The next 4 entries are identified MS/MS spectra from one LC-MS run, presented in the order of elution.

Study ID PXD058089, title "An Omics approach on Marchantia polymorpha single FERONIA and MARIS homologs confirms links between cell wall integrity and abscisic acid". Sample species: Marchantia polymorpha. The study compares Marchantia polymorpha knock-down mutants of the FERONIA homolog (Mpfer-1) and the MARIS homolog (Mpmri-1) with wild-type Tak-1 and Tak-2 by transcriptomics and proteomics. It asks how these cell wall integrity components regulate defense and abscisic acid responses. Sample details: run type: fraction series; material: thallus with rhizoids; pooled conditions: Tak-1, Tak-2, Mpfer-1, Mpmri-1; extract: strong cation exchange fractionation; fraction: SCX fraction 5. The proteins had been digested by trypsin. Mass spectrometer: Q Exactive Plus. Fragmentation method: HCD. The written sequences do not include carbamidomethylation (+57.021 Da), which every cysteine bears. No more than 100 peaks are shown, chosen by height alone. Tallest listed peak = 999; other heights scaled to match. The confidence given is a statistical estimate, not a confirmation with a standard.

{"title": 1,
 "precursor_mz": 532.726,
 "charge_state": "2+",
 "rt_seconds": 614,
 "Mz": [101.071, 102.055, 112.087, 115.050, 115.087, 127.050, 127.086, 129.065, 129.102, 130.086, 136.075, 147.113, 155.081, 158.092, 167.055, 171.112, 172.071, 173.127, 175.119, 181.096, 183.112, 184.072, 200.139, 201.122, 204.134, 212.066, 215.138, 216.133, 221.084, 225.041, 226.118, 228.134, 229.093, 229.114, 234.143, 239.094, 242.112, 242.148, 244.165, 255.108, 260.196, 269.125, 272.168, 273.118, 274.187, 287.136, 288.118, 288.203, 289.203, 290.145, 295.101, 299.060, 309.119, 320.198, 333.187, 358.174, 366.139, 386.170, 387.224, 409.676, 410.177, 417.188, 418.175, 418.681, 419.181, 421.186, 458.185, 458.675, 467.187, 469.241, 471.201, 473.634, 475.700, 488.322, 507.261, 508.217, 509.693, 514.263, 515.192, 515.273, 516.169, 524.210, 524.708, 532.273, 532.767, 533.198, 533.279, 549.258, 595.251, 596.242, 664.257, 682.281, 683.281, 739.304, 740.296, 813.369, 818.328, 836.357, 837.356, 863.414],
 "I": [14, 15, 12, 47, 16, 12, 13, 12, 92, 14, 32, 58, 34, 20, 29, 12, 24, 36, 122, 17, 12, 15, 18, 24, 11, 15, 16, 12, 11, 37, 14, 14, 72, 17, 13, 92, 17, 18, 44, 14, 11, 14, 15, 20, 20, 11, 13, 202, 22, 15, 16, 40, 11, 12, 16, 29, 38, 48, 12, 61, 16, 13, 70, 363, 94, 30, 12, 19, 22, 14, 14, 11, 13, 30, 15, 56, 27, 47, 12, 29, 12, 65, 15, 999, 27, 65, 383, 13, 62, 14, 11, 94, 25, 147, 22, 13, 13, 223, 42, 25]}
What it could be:
1. GGNPGSSSMDR, very high
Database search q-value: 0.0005 | Precursor neutral mass: 1063.437 Da
Explained peaks: {"175.119": "y(1)", "290.145": "y(2)", "421.186": "y(3)", "508.217": "y(4)", "595.251": "y(5)", "682.281": "y(6)", "739.304": "y(7)", "836.357": "y(8)", "418.681": "y(8)^2", "475.700": "y(9)^2", "115.050": "b(2)", "229.093": "b(3)", "158.092": "y(1)-NH3", "273.118": "y(2)-NH3", "409.676": "y(8)-H2O^2", "467.187": "y(9)-NH3^2", "212.066": "b(3)-NH3", "309.119": "b(4)-NH3", "366.139": "b(5)-NH3", "524.210": "parent-NH3^2", "127.086": "internal-PG-CO", "155.081": "internal-PG", "172.071": "internal-GN", "242.112": "internal-PGS", "269.125": "internal-GNP", "112.087": "imm(R-NH3)", "410.177": "y(8)-H2O^2 M+1", "419.181": "y(8)^2 M+1", "524.708": "parent-NH3^2 M+1", "683.281": "y(6) M+1", "837.356": "y(8) M+1"}

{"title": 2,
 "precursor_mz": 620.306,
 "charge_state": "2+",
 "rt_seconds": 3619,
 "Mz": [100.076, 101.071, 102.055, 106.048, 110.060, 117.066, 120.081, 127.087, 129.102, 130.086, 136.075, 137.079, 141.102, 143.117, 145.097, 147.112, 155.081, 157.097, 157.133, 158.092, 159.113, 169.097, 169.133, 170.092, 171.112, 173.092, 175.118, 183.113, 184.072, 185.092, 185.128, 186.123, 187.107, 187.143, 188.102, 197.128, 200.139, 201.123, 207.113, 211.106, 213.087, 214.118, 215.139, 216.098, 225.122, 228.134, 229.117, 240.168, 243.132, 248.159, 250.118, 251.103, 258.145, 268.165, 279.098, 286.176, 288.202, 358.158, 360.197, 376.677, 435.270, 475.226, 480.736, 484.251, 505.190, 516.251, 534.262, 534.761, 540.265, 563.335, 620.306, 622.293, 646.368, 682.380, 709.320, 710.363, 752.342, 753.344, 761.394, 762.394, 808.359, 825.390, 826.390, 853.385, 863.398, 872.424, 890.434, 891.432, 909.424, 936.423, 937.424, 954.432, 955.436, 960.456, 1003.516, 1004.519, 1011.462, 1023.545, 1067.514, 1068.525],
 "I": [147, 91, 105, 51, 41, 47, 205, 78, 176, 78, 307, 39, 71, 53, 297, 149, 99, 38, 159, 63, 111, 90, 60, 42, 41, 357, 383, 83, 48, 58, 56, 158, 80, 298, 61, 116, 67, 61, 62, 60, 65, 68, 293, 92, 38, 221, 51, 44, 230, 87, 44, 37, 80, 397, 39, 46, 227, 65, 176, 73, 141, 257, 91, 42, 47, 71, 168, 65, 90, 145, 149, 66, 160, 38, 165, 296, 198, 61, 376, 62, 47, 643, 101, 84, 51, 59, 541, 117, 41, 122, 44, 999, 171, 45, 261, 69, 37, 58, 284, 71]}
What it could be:
1. ATIEDM[+15.9949]QFLR, very high
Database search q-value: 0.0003 | Precursor neutral mass: 1238.597 Da
Explained peaks: {"175.118": "y(1)", "288.202": "y(2)", "435.270": "y(3)", "710.363": "y(5)", "825.390": "y(6)", "954.432": "y(7)", "1067.514": "y(8)", "534.262": "y(8)^2", "173.092": "b(2)", "286.176": "b(3)", "158.092": "y(1)-NH3", "646.368": "y(5)-CH4SO", "761.394": "y(6)-CH4SO", "808.359": "y(6)-NH3", "890.434": "y(7)-CH4SO", "936.423": "y(7)-H2O", "1003.516": "y(8)-CH4SO", "155.081": "b(2)-H2O", "268.165": "b(3)-H2O", "145.097": "a(2)", "620.306": "parent^2", "358.158": "internal-IED", "101.071": "imm(Q)", "102.055": "imm(E)", "120.081": "imm(F)", "534.761": "y(8)^2 M+1", "762.394": "y(6)-CH4SO M+1", "826.390": "y(6) M+1", "891.432": "y(7)-CH4SO M+1", "937.424": "y(7)-H2O M+1", "955.436": "y(7) M+1", "1004.519": "y(8)-CH4SO M+1", "1068.525": "y(8) M+1"}

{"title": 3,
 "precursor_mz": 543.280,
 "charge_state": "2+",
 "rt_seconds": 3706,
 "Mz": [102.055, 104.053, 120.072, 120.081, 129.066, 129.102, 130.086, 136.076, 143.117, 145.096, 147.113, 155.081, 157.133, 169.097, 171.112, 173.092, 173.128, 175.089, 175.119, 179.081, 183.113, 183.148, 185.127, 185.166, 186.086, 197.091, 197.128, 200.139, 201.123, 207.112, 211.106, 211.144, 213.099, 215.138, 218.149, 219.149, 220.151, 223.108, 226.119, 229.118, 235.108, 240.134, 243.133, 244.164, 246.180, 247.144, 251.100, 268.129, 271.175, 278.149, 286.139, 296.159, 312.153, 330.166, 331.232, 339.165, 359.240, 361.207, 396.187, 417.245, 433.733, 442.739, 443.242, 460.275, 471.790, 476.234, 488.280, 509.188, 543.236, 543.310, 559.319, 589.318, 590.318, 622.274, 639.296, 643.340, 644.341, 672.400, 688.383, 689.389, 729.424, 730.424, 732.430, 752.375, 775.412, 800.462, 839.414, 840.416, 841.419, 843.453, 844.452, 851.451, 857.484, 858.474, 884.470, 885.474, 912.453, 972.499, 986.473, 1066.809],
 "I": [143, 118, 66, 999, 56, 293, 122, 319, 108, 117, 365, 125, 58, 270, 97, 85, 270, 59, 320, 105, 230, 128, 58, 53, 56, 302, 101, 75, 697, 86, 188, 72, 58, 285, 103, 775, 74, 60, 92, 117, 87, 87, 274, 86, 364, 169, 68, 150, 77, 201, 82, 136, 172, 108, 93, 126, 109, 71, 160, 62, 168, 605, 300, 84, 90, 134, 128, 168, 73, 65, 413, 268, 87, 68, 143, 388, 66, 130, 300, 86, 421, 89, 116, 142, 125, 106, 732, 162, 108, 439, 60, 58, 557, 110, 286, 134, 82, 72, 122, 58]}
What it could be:
1. VFSYEEIAK, very high
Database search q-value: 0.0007 | Precursor neutral mass: 1084.545 Da
Explained peaks: {"147.113": "y(1)", "218.149": "y(2)", "331.232": "y(3)", "460.275": "y(4)", "589.318": "y(5)", "752.375": "y(6)", "839.414": "y(7)", "986.473": "y(8)", "247.144": "b(2)", "129.102": "y(1)-H2O", "130.086": "y(1)-NH3", "200.139": "y(2)-H2O", "201.123": "y(2)-NH3", "219.149": "a(2)", "509.188": "internal-SYEE", "102.055": "imm(E)", "120.081": "imm(F)", "136.076": "imm(Y)", "220.151": "a(2) M+1", "590.318": "y(5) M+1", "840.416": "y(7) M+1", "841.419": "y(7) M+2"}
Likely also present: EVGAGLAEAIR, charge 2, m/z 543.30; its peaks: y(1) 175.119, b(2) 229.118, b(3) 286.139, y(3) 359.240, y(4) 488.280, y(5) 559.319, y(6) 672.400, y(7) 729.424, y(8) 800.462, y(9) 857.484

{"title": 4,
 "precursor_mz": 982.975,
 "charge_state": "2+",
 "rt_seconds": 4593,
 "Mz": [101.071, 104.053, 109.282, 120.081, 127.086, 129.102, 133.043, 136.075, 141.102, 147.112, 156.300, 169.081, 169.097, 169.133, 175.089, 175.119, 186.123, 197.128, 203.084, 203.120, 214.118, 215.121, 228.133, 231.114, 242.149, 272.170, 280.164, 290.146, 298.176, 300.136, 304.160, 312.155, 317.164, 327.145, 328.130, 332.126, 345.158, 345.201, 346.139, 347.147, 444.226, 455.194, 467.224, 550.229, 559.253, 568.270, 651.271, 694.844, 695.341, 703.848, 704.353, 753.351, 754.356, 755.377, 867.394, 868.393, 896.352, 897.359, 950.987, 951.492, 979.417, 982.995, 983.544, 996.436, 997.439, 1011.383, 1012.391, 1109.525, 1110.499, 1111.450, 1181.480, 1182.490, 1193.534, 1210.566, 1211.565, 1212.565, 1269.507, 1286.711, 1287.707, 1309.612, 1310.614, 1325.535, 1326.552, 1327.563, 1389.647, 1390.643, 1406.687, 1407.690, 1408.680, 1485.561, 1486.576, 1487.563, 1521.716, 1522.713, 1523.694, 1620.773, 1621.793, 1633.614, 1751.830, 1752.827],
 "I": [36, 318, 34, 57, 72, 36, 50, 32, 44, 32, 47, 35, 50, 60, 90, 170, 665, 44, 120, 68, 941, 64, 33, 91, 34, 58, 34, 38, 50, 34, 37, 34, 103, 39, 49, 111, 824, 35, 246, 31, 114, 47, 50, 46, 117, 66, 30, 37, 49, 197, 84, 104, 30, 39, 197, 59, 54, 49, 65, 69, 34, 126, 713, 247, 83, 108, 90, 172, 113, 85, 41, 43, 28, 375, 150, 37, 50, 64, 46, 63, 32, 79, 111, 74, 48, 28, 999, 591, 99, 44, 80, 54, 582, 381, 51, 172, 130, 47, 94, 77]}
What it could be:
1. NVMVDPVTLENGQTYER, very high
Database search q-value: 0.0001 | Precursor neutral mass: 1963.935 Da
Explained peaks: {"175.119": "y(1)", "304.160": "y(2)", "467.224": "y(3)", "568.270": "y(4)", "753.351": "y(6)", "867.394": "y(7)", "996.436": "y(8)", "1109.525": "y(9)", "1210.566": "y(10)", "1406.687": "y(12)", "703.848": "y(12)^2", "1521.716": "y(13)", "1620.773": "y(14)", "1751.830": "y(15)", "214.118": "b(2)", "345.158": "b(3)", "444.226": "b(4)", "559.253": "b(5)", "755.377": "b(7)", "979.417": "y(8)-NH3", "1193.534": "y(10)-NH3", "694.844": "y(12)-H2O^2", "695.341": "y(12)-NH3^2", "327.145": "b(3)-H2O", "328.130": "b(3)-NH3", "186.123": "a(2)", "317.164": "a(3)", "169.133": "internal-PV-CO", "197.128": "internal-PV", "203.120": "internal-VM-CO", "231.114": "internal-VM", "280.164": "internal-PVT-H2O", "298.176": "internal-PVT", "312.155": "internal-VDP", "346.139": "internal-MVD", "101.071": "imm(Q)", "104.053": "imm(M)", "136.075": "imm(Y)", "215.121": "b(2) M+1", "704.353": "y(12)^2 M+1", "754.356": "y(6) M+1", "868.393": "y(7) M+1", "997.439": "y(8) M+1", "1211.565": "y(10) M+1", "1212.565": "y(10) M+2", "1407.690": "y(12) M+1", "1522.713": "y(13) M+1", "1752.827": "y(15) M+1"}